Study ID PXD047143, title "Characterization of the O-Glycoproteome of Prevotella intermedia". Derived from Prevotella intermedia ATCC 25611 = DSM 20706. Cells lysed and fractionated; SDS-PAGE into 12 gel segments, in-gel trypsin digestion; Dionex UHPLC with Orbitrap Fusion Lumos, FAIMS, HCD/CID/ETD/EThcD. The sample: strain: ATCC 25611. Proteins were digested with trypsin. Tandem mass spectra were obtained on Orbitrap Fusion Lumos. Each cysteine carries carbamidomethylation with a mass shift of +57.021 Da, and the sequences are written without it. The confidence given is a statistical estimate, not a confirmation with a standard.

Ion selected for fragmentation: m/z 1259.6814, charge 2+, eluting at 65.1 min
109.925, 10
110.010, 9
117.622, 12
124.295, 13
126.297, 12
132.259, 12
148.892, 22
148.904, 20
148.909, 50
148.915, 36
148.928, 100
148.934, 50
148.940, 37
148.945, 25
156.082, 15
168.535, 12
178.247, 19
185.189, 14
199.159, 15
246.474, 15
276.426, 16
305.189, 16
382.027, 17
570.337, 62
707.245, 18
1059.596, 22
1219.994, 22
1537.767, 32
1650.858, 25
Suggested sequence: VSQLLDIVLAEYDYNLVPLANR
P(correct): 0.60
Also possible: other [0.40]
Annotation:
  570.337 y5
  1059.596 y9
  1537.767 y13
  1650.858 y14